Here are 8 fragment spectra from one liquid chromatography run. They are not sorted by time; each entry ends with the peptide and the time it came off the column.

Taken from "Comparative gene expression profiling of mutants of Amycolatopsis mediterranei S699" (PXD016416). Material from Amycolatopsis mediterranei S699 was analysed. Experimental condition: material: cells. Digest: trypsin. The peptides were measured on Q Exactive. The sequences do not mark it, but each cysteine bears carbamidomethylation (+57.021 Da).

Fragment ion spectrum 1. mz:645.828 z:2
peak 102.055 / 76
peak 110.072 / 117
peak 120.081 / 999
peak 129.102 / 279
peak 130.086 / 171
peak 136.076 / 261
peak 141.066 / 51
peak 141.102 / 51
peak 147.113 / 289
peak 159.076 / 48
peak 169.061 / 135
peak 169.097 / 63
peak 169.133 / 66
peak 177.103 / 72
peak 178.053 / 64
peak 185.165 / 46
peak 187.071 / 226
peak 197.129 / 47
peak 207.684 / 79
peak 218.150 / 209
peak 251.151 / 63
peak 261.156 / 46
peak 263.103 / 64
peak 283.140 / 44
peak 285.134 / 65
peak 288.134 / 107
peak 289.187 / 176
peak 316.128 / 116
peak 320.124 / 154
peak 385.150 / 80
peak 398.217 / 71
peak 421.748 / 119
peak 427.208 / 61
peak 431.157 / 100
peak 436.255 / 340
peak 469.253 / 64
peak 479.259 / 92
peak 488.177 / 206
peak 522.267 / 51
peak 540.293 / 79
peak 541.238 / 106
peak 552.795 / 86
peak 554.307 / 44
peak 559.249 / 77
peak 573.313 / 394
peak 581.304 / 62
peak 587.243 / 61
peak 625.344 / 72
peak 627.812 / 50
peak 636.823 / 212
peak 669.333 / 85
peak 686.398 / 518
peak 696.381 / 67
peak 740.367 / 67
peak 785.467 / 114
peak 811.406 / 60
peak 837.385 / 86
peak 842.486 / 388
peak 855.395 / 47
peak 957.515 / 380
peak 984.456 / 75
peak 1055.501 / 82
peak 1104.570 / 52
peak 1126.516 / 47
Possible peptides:
#1 EGFDGVLHFAAK - confident
Matched peaks:
peak 102.055 / 76 "a1"
peak 110.072 / 117 "imm(H)"
peak 120.081 / 999 "imm(F)"
peak 129.102 / 279 "y1-H2O"
peak 130.086 / 171 "y1-NH3"
peak 136.076 / 261 "none"
peak 141.066 / 51 "none"
peak 141.102 / 51 "none"
peak 147.113 / 289 "y1"
peak 159.076 / 48 "a2"
peak 169.061 / 135 "b2-H2O"
peak 169.097 / 63 "none"
peak 169.133 / 66 "none"
peak 177.103 / 72 "none"
peak 178.053 / 64 "none"
peak 185.165 / 46 "none"
peak 187.071 / 226 "b2"
peak 197.129 / 47 "none"
peak 207.684 / 79 "none"
peak 218.150 / 209 "y2"
peak 251.151 / 63 "int LH"
peak 261.156 / 46 "none"
peak 263.103 / 64 "int FD"
peak 283.140 / 44 "none"
peak 285.134 / 65 "int HF"
peak 288.134 / 107 "none"
peak 289.187 / 176 "y3"
peak 316.128 / 116 "b3-H2O"
peak 320.124 / 154 "int GFD"
peak 385.150 / 80 "none"
peak 398.217 / 71 "int LHF"
peak 421.748 / 119 "y8(2+)"
peak 427.208 / 61 "int HFAA"
peak 431.157 / 100 "b4-H2O"
peak 436.255 / 340 "y4"
peak 469.253 / 64 "int LHFA"
peak 479.259 / 92 "y9(2+)"
peak 488.177 / 206 "b5-H2O"
peak 522.267 / 51 "none"
peak 540.293 / 79 "none"
peak 541.238 / 106 "none"
peak 552.795 / 86 "y10(2+)"
peak 554.307 / 44 "none"
peak 559.249 / 77 "none"
peak 573.313 / 394 "y5"
peak 581.304 / 62 "y11(2+)"
peak 587.243 / 61 "b6-H2O"
peak 625.344 / 72 "none"
peak 627.812 / 50 "none"
peak 636.823 / 212 "p-H2O(2+)"
peak 669.333 / 85 "none"
peak 686.398 / 518 "y6"
peak 696.381 / 67 "none"
peak 740.367 / 67 "none"
peak 785.467 / 114 "y7"
peak 811.406 / 60 "none"
peak 837.385 / 86 "b8-H2O"
peak 842.486 / 388 "y8"
peak 855.395 / 47 "b8"
peak 957.515 / 380 "y9"
peak 984.456 / 75 "b9-H2O"
peak 1055.501 / 82 "b10-H2O"
peak 1104.570 / 52 "none"
peak 1126.516 / 47 "none"
tR = 43.3 min

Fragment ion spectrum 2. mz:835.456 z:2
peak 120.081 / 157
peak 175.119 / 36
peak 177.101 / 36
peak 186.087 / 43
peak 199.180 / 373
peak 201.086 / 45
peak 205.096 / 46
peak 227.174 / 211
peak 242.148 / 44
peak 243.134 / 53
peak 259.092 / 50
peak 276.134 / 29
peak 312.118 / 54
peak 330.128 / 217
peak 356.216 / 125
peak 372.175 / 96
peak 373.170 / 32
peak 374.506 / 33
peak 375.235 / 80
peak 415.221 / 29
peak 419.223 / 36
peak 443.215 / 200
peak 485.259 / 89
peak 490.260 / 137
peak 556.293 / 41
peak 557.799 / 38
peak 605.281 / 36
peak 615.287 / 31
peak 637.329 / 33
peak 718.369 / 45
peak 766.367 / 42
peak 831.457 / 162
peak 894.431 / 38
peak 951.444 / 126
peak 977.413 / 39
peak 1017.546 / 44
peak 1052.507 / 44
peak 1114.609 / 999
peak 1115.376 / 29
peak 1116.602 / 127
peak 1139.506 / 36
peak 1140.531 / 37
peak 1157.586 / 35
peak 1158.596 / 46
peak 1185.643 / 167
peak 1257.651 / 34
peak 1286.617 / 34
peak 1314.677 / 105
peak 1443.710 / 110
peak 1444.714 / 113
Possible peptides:
#1 IIEEAPSVLLDDVTR - confident
Matched peaks:
peak 120.081 / 157 "none"
peak 175.119 / 36 "y1"
peak 177.101 / 36 "none"
peak 186.087 / 43 "none"
peak 199.180 / 373 "a2"
peak 201.086 / 45 "int EA"
peak 205.096 / 46 "none"
peak 227.174 / 211 "b2"
peak 242.148 / 44 "none"
peak 243.134 / 53 "int IE"
peak 259.092 / 50 "int EE"
peak 276.134 / 29 "none"
peak 312.118 / 54 "int EEA-H2O"
peak 330.128 / 217 "int EEA"
peak 356.216 / 125 "b3"
peak 372.175 / 96 "int IEE"
peak 373.170 / 32 "none"
peak 374.506 / 33 "none"
peak 375.235 / 80 "y3"
peak 415.221 / 29 "none"
peak 419.223 / 36 "none"
peak 443.215 / 200 "int IEEA"
peak 485.259 / 89 "b4"
peak 490.260 / 137 "y4"
peak 556.293 / 41 "b5"
peak 557.799 / 38 "y10(2+)"
peak 605.281 / 36 "y5"
peak 615.287 / 31 "none"
peak 637.329 / 33 "none"
peak 718.369 / 45 "y6"
peak 766.367 / 42 "none"
peak 831.457 / 162 "y7"
peak 894.431 / 38 "none"
peak 951.444 / 126 "none"
peak 977.413 / 39 "none"
peak 1017.546 / 44 "y9"
peak 1052.507 / 44 "none"
peak 1114.609 / 999 "y10"
peak 1115.376 / 29 "none"
peak 1116.602 / 127 "none"
peak 1139.506 / 36 "none"
peak 1140.531 / 37 "none"
peak 1157.586 / 35 "none"
peak 1158.596 / 46 "none"
peak 1185.643 / 167 "y11"
peak 1257.651 / 34 "none"
peak 1286.617 / 34 "none"
peak 1314.677 / 105 "y12"
peak 1443.710 / 110 "y13"
peak 1444.714 / 113 "y13 isotope"
Likely also present: GFAEAESDGIIQFSTGGAEFASGQK, 3+, precursor 835.39. Ions: b2 205.096, b3 276.134, y4 419.223, y6 637.329, y7 766.367, y9 894.431, y10 951.444, b10 977.413
tR = 56.7 min

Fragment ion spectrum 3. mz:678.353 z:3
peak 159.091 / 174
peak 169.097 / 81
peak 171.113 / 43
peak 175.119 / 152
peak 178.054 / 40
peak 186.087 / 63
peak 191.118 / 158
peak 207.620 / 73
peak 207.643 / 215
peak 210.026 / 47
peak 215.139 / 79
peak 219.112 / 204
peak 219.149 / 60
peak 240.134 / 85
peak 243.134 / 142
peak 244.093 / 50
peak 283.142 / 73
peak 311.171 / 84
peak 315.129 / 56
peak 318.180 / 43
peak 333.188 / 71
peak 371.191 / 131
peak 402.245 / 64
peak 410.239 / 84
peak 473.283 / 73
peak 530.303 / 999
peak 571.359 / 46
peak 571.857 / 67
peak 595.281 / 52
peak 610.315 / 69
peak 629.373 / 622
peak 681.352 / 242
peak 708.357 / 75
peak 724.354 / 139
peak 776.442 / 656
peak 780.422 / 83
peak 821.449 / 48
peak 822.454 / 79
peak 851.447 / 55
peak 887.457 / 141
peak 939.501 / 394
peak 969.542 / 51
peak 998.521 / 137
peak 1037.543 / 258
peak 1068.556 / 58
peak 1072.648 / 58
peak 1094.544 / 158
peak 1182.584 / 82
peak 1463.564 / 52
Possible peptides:
#1 LEQPAAAVANEYFVGAINR - confident
Matched peaks:
peak 159.091 / 174 "none"
peak 169.097 / 81 "int PA"
peak 171.113 / 43 "int AV"
peak 175.119 / 152 "y1"
peak 178.054 / 40 "none"
peak 186.087 / 63 "int AN"
peak 191.118 / 158 "none"
peak 207.620 / 73 "none"
peak 207.643 / 215 "none"
peak 210.026 / 47 "none"
peak 215.139 / 79 "a2"
peak 219.112 / 204 "none"
peak 219.149 / 60 "none"
peak 240.134 / 85 "int PAA"
peak 243.134 / 142 "b2"
peak 244.093 / 50 "int NE"
peak 283.142 / 73 "none"
peak 311.171 / 84 "int PAAA"
peak 315.129 / 56 "int ANE"
peak 318.180 / 43 "none"
peak 333.188 / 71 "none"
peak 371.191 / 131 "b3"
peak 402.245 / 64 "y3"
peak 410.239 / 84 "int PAAAV"
peak 473.283 / 73 "y4"
peak 530.303 / 999 "y5"
peak 571.359 / 46 "none"
peak 571.857 / 67 "none"
peak 595.281 / 52 "none"
peak 610.315 / 69 "b6"
peak 629.373 / 622 "y6"
peak 681.352 / 242 "b7"
peak 708.357 / 75 "none"
peak 724.354 / 139 "none"
peak 776.442 / 656 "y7"
peak 780.422 / 83 "b8"
peak 821.449 / 48 "none"
peak 822.454 / 79 "none"
peak 851.447 / 55 "b9"
peak 887.457 / 141 "y17-NH3(2+)"
peak 939.501 / 394 "y8"
peak 969.542 / 51 "none"
peak 998.521 / 137 "none"
peak 1037.543 / 258 "none"
peak 1068.556 / 58 "y9"
peak 1072.648 / 58 "none"
peak 1094.544 / 158 "b11"
peak 1182.584 / 82 "y10"
peak 1463.564 / 52 "none"
Likely also present: AFVSQILFDGTR, 2+, precursor 677.36. Ions: b2 219.112, b3 318.180, y3 333.188, y5 595.281, y7 821.449
tR = 50.2 min

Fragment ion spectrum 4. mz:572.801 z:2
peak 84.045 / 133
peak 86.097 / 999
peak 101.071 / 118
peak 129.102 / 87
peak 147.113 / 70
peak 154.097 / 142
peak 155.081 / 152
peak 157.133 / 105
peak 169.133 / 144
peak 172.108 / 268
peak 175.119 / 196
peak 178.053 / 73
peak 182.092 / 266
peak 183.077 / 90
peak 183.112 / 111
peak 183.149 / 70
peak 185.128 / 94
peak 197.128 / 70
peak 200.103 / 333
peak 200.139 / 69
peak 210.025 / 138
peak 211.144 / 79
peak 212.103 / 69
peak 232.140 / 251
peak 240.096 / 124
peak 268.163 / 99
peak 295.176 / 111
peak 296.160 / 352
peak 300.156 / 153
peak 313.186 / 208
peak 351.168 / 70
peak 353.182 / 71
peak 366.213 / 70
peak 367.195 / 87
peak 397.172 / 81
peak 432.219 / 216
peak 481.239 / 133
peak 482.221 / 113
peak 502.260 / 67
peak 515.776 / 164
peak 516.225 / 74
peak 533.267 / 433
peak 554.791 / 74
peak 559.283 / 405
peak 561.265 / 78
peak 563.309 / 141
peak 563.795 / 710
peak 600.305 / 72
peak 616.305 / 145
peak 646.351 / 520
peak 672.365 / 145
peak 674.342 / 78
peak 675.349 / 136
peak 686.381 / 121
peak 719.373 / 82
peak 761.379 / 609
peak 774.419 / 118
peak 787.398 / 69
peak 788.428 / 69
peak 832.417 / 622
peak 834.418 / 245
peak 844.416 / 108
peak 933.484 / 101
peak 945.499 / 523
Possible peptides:
#1 QALADLTAEGR - confident
Matched peaks:
peak 84.045 / 133 "imm(E-H2O)"
peak 86.097 / 999 "imm(L/I)"
peak 101.071 / 118 "a1"
peak 129.102 / 87 "none"
peak 147.113 / 70 "none"
peak 154.097 / 142 "none"
peak 155.081 / 152 "none"
peak 157.133 / 105 "int AL-CO"
peak 169.133 / 144 "none"
peak 172.108 / 268 "a2"
peak 175.119 / 196 "y1"
peak 178.053 / 73 "none"
peak 182.092 / 266 "b2-H2O"
peak 183.077 / 90 "b2-NH3"
peak 183.112 / 111 "none"
peak 183.149 / 70 "none"
peak 185.128 / 94 "int AL"
peak 197.128 / 70 "none"
peak 200.103 / 333 "b2"
peak 200.139 / 69 "none"
peak 210.025 / 138 "none"
peak 211.144 / 79 "none"
peak 212.103 / 69 "none"
peak 232.140 / 251 "y2"
peak 240.096 / 124 "none"
peak 268.163 / 99 "none"
peak 295.176 / 111 "b3-H2O"
peak 296.160 / 352 "b3-NH3"
peak 300.156 / 153 "int LAD"
peak 313.186 / 208 "b3"
peak 351.168 / 70 "none"
peak 353.182 / 71 "none"
peak 366.213 / 70 "b4-H2O"
peak 367.195 / 87 "b4-NH3"
peak 397.172 / 81 "none"
peak 432.219 / 216 "y4"
peak 481.239 / 133 "b5-H2O"
peak 482.221 / 113 "b5-NH3"
peak 502.260 / 67 "none"
peak 515.776 / 164 "none"
peak 516.225 / 74 "none"
peak 533.267 / 433 "y5"
peak 554.791 / 74 "none"
peak 559.283 / 405 "none"
peak 561.265 / 78 "none"
peak 563.309 / 141 "none"
peak 563.795 / 710 "p-H2O(2+)"
peak 600.305 / 72 "none"
peak 616.305 / 145 "none"
peak 646.351 / 520 "y6"
peak 672.365 / 145 "none"
peak 674.342 / 78 "none"
peak 675.349 / 136 "none"
peak 686.381 / 121 "none"
peak 719.373 / 82 "none"
peak 761.379 / 609 "y7"
peak 774.419 / 118 "none"
peak 787.398 / 69 "none"
peak 788.428 / 69 "none"
peak 832.417 / 622 "y8"
peak 834.418 / 245 "none"
peak 844.416 / 108 "none"
peak 933.484 / 101 "none"
peak 945.499 / 523 "y9"
tR = 34.7 min

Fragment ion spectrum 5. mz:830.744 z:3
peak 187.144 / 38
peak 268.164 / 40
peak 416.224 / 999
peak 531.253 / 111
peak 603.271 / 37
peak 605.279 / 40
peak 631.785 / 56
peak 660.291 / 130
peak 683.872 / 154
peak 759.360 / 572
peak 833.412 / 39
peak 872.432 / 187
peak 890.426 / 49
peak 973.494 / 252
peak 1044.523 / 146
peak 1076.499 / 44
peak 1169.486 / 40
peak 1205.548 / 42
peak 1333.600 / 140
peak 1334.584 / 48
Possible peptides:
#1 LTFGGEDLGWEGALATIVEDPGSR - confident
Matched peaks:
peak 187.144 / 38 "a2"
peak 268.164 / 40 "none"
peak 416.224 / 999 "y4"
peak 531.253 / 111 "y5"
peak 603.271 / 37 "none"
peak 605.279 / 40 "none"
peak 631.785 / 56 "none"
peak 660.291 / 130 "y6"
peak 683.872 / 154 "none"
peak 759.360 / 572 "y7"
peak 833.412 / 39 "b8"
peak 872.432 / 187 "y8"
peak 890.426 / 49 "b9"
peak 973.494 / 252 "y9"
peak 1044.523 / 146 "y10"
peak 1076.499 / 44 "b10"
peak 1169.486 / 40 "none"
peak 1205.548 / 42 "b11"
peak 1333.600 / 140 "b13"
peak 1334.584 / 48 "none"
tR = 69.4 min

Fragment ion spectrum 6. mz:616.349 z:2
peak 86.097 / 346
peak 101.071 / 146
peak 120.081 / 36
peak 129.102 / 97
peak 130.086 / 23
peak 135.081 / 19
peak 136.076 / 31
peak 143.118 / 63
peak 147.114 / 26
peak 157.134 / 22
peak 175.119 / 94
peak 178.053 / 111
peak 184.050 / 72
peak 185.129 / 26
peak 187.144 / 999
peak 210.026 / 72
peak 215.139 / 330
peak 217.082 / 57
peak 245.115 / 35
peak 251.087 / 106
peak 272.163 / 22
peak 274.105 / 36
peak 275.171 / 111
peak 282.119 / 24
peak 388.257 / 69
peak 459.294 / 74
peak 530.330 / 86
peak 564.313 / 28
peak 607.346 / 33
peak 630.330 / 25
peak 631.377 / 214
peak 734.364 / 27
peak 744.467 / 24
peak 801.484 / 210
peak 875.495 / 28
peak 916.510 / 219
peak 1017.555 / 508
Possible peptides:
#1 TLTDGLTAALGAK - confident
Matched peaks:
peak 86.097 / 346 "imm(L/I)"
peak 101.071 / 146 "none"
peak 120.081 / 36 "none"
peak 129.102 / 97 "y1-H2O"
peak 130.086 / 23 "y1-NH3"
peak 135.081 / 19 "none"
peak 136.076 / 31 "none"
peak 143.118 / 63 "none"
peak 147.114 / 26 "y1"
peak 157.134 / 22 "int AL-CO"
peak 175.119 / 94 "none"
peak 178.053 / 111 "none"
peak 184.050 / 72 "none"
peak 185.129 / 26 "int AL"
peak 187.144 / 999 "a2"
peak 210.026 / 72 "none"
peak 215.139 / 330 "b2"
peak 217.082 / 57 "int TD"
peak 245.115 / 35 "none"
peak 251.087 / 106 "none"
peak 272.163 / 22 "int GLT"
peak 274.105 / 36 "int TDG"
peak 275.171 / 111 "y3"
peak 282.119 / 24 "none"
peak 388.257 / 69 "y4"
peak 459.294 / 74 "y5"
peak 530.330 / 86 "y6"
peak 564.313 / 28 "none"
peak 607.346 / 33 "p-H2O(2+)"
peak 630.330 / 25 "none"
peak 631.377 / 214 "y7"
peak 734.364 / 27 "none"
peak 744.467 / 24 "y8"
peak 801.484 / 210 "y9"
peak 875.495 / 28 "none"
peak 916.510 / 219 "y10"
peak 1017.555 / 508 "y11"
tR = 51.7 min

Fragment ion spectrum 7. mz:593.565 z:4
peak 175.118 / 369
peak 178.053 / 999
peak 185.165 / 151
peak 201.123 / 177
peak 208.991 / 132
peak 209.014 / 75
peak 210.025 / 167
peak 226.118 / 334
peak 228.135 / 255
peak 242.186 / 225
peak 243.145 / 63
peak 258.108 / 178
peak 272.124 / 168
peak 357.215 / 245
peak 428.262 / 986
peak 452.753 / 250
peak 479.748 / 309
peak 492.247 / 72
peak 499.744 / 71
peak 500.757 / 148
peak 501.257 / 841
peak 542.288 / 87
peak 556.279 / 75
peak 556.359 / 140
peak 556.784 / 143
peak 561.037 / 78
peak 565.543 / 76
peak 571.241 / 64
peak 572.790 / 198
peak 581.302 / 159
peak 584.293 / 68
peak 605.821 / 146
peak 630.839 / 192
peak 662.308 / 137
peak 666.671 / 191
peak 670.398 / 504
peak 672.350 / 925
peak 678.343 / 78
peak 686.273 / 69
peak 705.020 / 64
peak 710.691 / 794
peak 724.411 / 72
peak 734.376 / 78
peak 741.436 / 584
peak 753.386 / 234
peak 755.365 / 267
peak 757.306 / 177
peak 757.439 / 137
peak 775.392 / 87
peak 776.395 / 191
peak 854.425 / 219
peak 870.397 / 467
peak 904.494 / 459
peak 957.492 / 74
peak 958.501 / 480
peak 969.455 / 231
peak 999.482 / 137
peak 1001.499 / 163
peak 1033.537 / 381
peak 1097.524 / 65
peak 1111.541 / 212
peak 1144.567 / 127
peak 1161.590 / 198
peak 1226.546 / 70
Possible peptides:
#1 LKDPDRSDAIVQEYANKPGVR - confident
Matched peaks:
peak 175.118 / 369 "y1"
peak 178.053 / 999 "none"
peak 185.165 / 151 "none"
peak 201.123 / 177 "none"
peak 208.991 / 132 "none"
peak 209.014 / 75 "none"
peak 210.025 / 167 "none"
peak 226.118 / 334 "none"
peak 228.135 / 255 "int VQ"
peak 242.186 / 225 "b2"
peak 243.145 / 63 "int NK"
peak 258.108 / 178 "int QE"
peak 272.124 / 168 "none"
peak 357.215 / 245 "b3"
peak 428.262 / 986 "y4"
peak 452.753 / 250 "y8(2+)"
peak 479.748 / 309 "none"
peak 492.247 / 72 "none"
peak 499.744 / 71 "b9(2+)"
peak 500.757 / 148 "none"
peak 501.257 / 841 "none"
peak 542.288 / 87 "none"
peak 556.279 / 75 "none"
peak 556.359 / 140 "y5"
peak 556.784 / 143 "none"
peak 561.037 / 78 "none"
peak 565.543 / 76 "none"
peak 571.241 / 64 "none"
peak 572.790 / 198 "y10-NH3(2+)"
peak 581.302 / 159 "y10(2+)"
peak 584.293 / 68 "none"
peak 605.821 / 146 "b11(2+)"
peak 630.839 / 192 "y11(2+)"
peak 662.308 / 137 "none"
peak 666.671 / 191 "none"
peak 670.398 / 504 "y6"
peak 672.350 / 925 "y18(3+)"
peak 678.343 / 78 "none"
peak 686.273 / 69 "none"
peak 705.020 / 64 "none"
peak 710.691 / 794 "y19(3+)"
peak 724.411 / 72 "y7-NH3"
peak 734.376 / 78 "b13(2+)"
peak 741.436 / 584 "y7"
peak 753.386 / 234 "y20(3+)"
peak 755.365 / 267 "none"
peak 757.306 / 177 "none"
peak 757.439 / 137 "none"
peak 775.392 / 87 "none"
peak 776.395 / 191 "none"
peak 854.425 / 219 "none"
peak 870.397 / 467 "none"
peak 904.494 / 459 "y8"
peak 957.492 / 74 "none"
peak 958.501 / 480 "none"
peak 969.455 / 231 "none"
peak 999.482 / 137 "none"
peak 1001.499 / 163 "none"
peak 1033.537 / 381 "y9"
peak 1097.524 / 65 "none"
peak 1111.541 / 212 "none"
peak 1144.567 / 127 "y10-NH3"
peak 1161.590 / 198 "y10"
peak 1226.546 / 70 "none"
tR = 33.9 min

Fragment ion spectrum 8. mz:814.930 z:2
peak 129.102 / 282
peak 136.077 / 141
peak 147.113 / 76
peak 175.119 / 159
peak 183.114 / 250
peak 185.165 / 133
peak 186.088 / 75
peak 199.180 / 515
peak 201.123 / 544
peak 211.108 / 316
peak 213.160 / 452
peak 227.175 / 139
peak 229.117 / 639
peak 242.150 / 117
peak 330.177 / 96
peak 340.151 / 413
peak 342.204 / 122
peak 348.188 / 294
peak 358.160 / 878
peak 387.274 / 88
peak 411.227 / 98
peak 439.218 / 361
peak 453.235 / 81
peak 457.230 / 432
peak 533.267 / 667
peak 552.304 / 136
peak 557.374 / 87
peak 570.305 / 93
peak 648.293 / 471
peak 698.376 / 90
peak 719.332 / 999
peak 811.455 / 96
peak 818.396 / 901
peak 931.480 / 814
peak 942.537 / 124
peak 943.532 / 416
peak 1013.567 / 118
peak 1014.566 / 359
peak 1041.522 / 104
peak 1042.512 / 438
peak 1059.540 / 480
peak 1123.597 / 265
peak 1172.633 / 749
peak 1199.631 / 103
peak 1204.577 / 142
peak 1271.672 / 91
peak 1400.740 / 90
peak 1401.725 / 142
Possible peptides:
#1 EVEVLQLVADGQSNK - confident
Matched peaks:
peak 129.102 / 282 "y1-H2O"
peak 136.077 / 141 "none"
peak 147.113 / 76 "y1"
peak 175.119 / 159 "none"
peak 183.114 / 250 "none"
peak 185.165 / 133 "int VL-CO"
peak 186.088 / 75 "int GQ"
peak 199.180 / 515 "none"
peak 201.123 / 544 "a2"
peak 211.108 / 316 "b2-H2O"
peak 213.160 / 452 "int VL"
peak 227.175 / 139 "none"
peak 229.117 / 639 "b2"
peak 242.150 / 117 "int LQ"
peak 330.177 / 96 "y3-H2O"
peak 340.151 / 413 "b3-H2O"
peak 342.204 / 122 "none"
peak 348.188 / 294 "y3"
peak 358.160 / 878 "b3"
peak 387.274 / 88 "none"
peak 411.227 / 98 "none"
peak 439.218 / 361 "b4-H2O"
peak 453.235 / 81 "none"
peak 457.230 / 432 "b4"
peak 533.267 / 667 "y5"
peak 552.304 / 136 "b5-H2O"
peak 557.374 / 87 "none"
peak 570.305 / 93 "b5"
peak 648.293 / 471 "y6"
peak 698.376 / 90 "b6"
peak 719.332 / 999 "y7"
peak 811.455 / 96 "b7"
peak 818.396 / 901 "y8"
peak 931.480 / 814 "y9"
peak 942.537 / 124 "none"
peak 943.532 / 416 "none"
peak 1013.567 / 118 "none"
peak 1014.566 / 359 "none"
peak 1041.522 / 104 "y10-H2O"
peak 1042.512 / 438 "y10-NH3"
peak 1059.540 / 480 "y10"
peak 1123.597 / 265 "none"
peak 1172.633 / 749 "y11"
peak 1199.631 / 103 "none"
peak 1204.577 / 142 "none"
peak 1271.672 / 91 "none"
peak 1400.740 / 90 "y13"
peak 1401.725 / 142 "none"
Likely also present: LLDSGQAGDNVGLLVR, 2+, precursor 813.94. Ions: y1 175.119, b2 227.175, b3 342.204, y5 557.374, y9 942.537, y10 1013.567
tR = 46.5 min